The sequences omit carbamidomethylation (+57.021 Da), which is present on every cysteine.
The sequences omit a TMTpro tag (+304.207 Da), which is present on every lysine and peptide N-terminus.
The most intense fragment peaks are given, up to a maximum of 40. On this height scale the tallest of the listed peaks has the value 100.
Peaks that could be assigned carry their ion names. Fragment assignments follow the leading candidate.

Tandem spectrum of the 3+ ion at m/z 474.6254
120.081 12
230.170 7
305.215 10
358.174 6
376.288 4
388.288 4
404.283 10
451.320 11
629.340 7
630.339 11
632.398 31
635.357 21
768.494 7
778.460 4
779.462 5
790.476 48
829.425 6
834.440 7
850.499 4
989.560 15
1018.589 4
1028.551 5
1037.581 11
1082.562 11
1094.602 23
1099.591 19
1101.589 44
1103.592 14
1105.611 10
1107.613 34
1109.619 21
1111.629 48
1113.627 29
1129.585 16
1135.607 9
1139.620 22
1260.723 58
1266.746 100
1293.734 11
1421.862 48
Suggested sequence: unidentified

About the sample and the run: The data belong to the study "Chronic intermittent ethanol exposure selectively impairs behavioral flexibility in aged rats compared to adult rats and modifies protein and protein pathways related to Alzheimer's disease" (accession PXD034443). This one is from Rattus norvegicus. The digest was prepared with trypsin. The data come from Q Exactive HF.